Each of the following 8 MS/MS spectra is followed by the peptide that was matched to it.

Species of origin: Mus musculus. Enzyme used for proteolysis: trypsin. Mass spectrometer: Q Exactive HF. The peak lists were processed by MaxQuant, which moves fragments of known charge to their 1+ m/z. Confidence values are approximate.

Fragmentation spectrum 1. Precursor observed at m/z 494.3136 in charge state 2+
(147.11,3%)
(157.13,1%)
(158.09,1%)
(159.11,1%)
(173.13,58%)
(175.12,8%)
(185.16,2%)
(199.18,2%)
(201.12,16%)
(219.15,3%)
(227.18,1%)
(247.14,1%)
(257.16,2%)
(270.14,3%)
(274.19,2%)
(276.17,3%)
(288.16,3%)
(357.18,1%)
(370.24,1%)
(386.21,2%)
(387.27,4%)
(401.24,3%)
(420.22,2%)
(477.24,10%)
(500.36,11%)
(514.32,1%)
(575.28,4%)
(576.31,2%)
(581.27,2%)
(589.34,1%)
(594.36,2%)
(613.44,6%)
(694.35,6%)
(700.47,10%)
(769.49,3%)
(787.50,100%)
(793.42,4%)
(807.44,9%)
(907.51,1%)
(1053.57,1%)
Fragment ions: {"y1": 175.12, "y2": 274.19, "y3": 387.27, "y4": 500.36, "y5": 613.44, "y6": 700.47, "y7": 787.50, "b2": 201.12, "b3": 288.16, "y1-NH3": 158.09, "y2-NH3": 257.16, "y3-NH3": 370.24, "y7-H2O": 769.49, "b3-H2O": 270.14, "b4-H2O": 357.18, "a2": 173.13, "internal LI-CO": 199.18, "internal LI": 227.18, "internal SSLI": 401.24}
First choice: TVSSLIIVR
ID confidence: firm
Next best: none
Chemical formula: C44H82N12O13
Calculated monoisotopic mass: 986.6124 Da
Precursor error: +0.2 ppm
Bond coverage: 7 of 8
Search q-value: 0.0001
Source protein: Transmembrane protein 131 (Tmem131, O70472)
Order not fixed by the main ion series: T1-V2

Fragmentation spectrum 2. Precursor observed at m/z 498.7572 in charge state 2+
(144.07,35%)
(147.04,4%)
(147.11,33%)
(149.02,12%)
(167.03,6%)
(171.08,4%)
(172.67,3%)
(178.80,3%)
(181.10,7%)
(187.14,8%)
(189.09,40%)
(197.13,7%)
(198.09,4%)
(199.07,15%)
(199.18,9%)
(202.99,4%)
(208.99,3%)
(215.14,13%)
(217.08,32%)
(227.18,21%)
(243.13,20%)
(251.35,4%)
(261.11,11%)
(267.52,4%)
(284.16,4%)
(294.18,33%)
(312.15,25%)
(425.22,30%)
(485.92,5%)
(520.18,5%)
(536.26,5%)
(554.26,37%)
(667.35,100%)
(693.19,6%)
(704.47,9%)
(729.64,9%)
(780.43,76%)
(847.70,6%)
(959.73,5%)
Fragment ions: {"y1": 147.11, "y2": 294.18, "y3": 425.22, "y4": 554.26, "y5": 667.35, "y6": 780.43, "b2": 217.08, "y4-H2O": 536.26, "b2-H2O": 199.07, "b3-H2O": 312.15, "a2": 189.09, "internal TL-CO": 187.14, "internal TL-H2O": 197.13, "internal LL-CO": 199.18, "internal TL": 215.14, "internal LL": 227.18, "internal LE": 243.13}
First choice: DTLLEMFK
ID confidence: firm
Next best: none
Chemical formula: C45H73N9O14S
Calculated monoisotopic mass: 995.4998 Da
Precursor error: +0.1 ppm
Bond coverage: 6 of 7
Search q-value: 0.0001
Source protein: Threonine--tRNA ligase 2, cytoplasmic (Tars3, Q8BLY2)
Order not fixed by the main ion series: D1-T2

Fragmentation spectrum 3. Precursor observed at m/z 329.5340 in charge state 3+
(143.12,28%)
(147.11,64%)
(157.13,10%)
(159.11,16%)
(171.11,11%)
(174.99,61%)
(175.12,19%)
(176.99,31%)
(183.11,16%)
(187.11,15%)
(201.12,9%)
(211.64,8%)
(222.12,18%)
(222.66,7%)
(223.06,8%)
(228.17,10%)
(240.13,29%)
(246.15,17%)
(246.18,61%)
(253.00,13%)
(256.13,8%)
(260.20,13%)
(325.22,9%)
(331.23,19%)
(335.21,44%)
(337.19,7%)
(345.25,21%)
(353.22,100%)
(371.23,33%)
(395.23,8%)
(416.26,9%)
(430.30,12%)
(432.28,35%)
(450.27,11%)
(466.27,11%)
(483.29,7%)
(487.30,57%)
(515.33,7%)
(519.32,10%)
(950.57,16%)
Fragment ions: {"y1": 147.11, "y2": 246.18, "y3": 345.25, "y4": 432.28, "y5": 519.32, "b3": 371.23, "y2-H2O": 228.17, "b2-H2O": 240.13, "b3-H2O": 353.22, "b4-H2O": 450.27, "internal SV-CO": 159.11, "internal SV": 187.11}
First choice: EKLPSSVVK
ID confidence: firm
Next best: none
Chemical formula: C44H79N11O14
Calculated monoisotopic mass: 985.5808 Da
Precursor error: -0.6 ppm
Bond coverage: 6 of 8
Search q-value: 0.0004
Source protein: Elongin-A (Eloa, Q8CB77)
Order not fixed by the main ion series: E1-L3

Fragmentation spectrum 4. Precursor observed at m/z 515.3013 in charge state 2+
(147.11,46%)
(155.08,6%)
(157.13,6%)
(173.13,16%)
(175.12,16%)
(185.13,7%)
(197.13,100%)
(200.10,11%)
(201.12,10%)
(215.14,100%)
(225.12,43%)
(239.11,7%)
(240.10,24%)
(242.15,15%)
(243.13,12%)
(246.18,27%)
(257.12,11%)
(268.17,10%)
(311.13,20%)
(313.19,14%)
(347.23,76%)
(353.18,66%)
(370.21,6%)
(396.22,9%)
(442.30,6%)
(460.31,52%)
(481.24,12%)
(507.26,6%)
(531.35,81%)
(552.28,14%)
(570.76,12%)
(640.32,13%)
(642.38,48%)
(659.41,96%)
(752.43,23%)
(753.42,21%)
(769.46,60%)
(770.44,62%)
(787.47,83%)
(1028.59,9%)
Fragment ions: {"y1": 147.11, "y2": 246.18, "y3": 347.23, "y4": 460.31, "y5": 531.35, "y6": 659.41, "y7": 787.47, "b2": 243.13, "y4-H2O": 442.30, "y6-NH3": 642.38, "y7-H2O": 769.46, "y7-NH3": 770.44, "b2-H2O": 225.12, "b3-H2O": 353.18, "b4-H2O": 481.24, "b5-H2O": 552.28, "a2": 215.14, "internal AL-CO": 157.13, "internal TV-CO": 173.13, "internal AL": 185.13, "internal QA": 200.10, "internal TV": 201.12, "internal LQ": 242.15, "internal QQ": 257.12, "internal QAL": 313.19, "internal LQQ": 370.21}
First choice: ELQQALTVK
ID confidence: firm
Next best: none
Chemical formula: C45H80N12O15
Calculated monoisotopic mass: 1028.5866 Da
Precursor error: +1.4 ppm
Bond coverage: 7 of 8
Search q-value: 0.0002
Source protein: Structural maintenance of chromosomes protein 5 (Smc5, Q8CG46)
Order not fixed by the main ion series: E1-L2

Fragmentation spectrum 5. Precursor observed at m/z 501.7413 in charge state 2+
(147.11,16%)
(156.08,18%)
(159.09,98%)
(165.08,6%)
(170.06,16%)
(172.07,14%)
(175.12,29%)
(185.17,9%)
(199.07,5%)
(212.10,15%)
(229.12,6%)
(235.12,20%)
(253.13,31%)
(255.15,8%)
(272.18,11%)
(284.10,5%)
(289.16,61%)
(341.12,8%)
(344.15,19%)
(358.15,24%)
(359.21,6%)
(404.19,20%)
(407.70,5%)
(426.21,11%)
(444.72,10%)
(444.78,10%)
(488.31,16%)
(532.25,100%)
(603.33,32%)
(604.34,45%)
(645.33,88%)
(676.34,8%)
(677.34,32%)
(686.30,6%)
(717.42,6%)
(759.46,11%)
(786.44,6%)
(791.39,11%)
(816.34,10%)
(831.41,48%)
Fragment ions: {"y1": 175.12, "y2": 289.16, "y3": 404.19, "y4": 532.25, "y5": 645.33, "y6": 831.41, "b2": 172.07, "b3": 358.15, "y6-NH3++": 407.70, "b3-NH3": 341.12, "immonium W": 159.09}
First choice: GNWLQDNR
ID confidence: firm
Next best: none
Chemical formula: C42H63N15O14
Calculated monoisotopic mass: 1001.4679 Da
Precursor error: +0.2 ppm
Bond coverage: 6 of 7
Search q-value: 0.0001
Order not fixed by the main ion series: G1-N2

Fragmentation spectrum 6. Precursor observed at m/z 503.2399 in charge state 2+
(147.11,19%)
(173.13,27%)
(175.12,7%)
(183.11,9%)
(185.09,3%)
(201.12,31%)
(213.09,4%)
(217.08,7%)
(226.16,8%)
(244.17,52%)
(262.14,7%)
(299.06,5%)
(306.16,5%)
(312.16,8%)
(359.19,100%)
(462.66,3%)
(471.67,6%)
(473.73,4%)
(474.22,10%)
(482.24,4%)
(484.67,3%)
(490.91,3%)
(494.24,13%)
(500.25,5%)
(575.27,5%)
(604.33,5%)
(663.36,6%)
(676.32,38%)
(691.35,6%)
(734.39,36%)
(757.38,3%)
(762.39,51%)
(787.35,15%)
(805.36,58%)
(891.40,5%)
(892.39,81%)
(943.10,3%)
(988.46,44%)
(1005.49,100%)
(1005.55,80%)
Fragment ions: {"y1": 147.11, "y2": 262.14, "y3": 359.19, "y4": 474.22, "y5": 575.27, "y6": 676.32, "y7": 805.36, "y8": 892.39, "b2": 201.12, "y7-H2O": 787.35, "b2-H2O": 183.11, "b3-H2O": 312.16, "a2": 173.13, "internal DP-CO": 185.09, "internal DP": 213.09, "internal SE": 217.08}
First choice: LSETTDPDK
ID confidence: firm
Next best: none
Chemical formula: C41H68N10O19
Calculated monoisotopic mass: 1004.4662 Da
Precursor error: -1.0 ppm
Bond coverage: 8 of 8
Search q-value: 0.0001
Source protein: Cysteine--tRNA ligase, cytoplasmic (Cars1, Q9ER72)
Order not fixed by the main ion series: none

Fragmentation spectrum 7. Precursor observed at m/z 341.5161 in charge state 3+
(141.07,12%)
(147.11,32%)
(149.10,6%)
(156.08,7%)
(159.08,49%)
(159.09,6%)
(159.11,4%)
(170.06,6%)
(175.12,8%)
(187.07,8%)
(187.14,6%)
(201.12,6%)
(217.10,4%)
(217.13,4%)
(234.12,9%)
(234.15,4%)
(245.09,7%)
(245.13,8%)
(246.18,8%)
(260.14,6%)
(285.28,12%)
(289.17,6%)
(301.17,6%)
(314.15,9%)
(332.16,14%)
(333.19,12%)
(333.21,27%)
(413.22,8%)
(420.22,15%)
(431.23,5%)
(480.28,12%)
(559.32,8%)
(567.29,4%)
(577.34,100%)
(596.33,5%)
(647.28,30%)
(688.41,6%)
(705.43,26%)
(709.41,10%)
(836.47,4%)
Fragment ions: {"y1": 147.11, "y2": 246.18, "y3": 333.21, "y4": 480.28, "y5": 577.34, "y5++": 289.17, "y6": 705.43, "y7": 836.47, "b2": 187.07, "y5-H2O": 559.32, "y6-NH3": 688.41, "a2": 159.08, "internal PF-CO": 217.13, "internal PF": 245.13, "internal MK": 260.14, "internal PFS-H2O": 314.15, "internal PFS": 332.16, "internal PFSV": 431.23}
First choice: DAMKPFSVK
ID confidence: firm
Next best: none
Chemical formula: C46H75N11O13S
Calculated monoisotopic mass: 1021.5267 Da
Precursor error: -0.2 ppm
Bond coverage: 7 of 8
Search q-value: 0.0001
Source protein: Cysteine--tRNA ligase, cytoplasmic (Cars1, Q9ER72)
Order not fixed by the main ion series: D1-A2

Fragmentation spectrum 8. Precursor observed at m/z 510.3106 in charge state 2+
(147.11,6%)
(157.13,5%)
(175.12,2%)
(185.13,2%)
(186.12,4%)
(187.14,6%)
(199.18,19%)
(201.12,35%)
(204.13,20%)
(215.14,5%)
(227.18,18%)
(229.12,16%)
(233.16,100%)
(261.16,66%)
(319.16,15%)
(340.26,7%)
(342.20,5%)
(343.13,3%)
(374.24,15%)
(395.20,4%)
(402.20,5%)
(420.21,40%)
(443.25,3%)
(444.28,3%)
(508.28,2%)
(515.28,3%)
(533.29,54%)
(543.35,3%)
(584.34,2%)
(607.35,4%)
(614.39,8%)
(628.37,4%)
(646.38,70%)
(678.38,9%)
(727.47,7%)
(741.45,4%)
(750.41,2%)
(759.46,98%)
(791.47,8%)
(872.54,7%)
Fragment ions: {"y1": 147.11, "y2": 204.13, "y3": 319.16, "y4": 420.21, "y5": 533.29, "y6": 646.38, "y7": 759.46, "y8": 872.54, "b2": 261.16, "b3": 374.24, "y2-H2O": 186.12, "y4-H2O": 402.20, "y5-H2O": 515.28, "y6-H2O": 628.37, "y7-H2O": 741.45, "a2": 233.16, "internal LT-CO": 187.14, "internal LI-CO": 199.18, "internal LT": 215.14, "internal LI": 227.18, "internal LIL": 340.26, "internal LLTD": 443.25}
First choice: FLILLTDGK
ID confidence: firm
Next best: none
Chemical formula: C49H82N10O13
Calculated monoisotopic mass: 1018.6063 Da
Precursor error: +0.4 ppm
Bond coverage: 8 of 8
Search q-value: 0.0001
Source protein: Collagen alpha-5(VI) chain (Col6a5, A6H584)
Order not fixed by the main ion series: none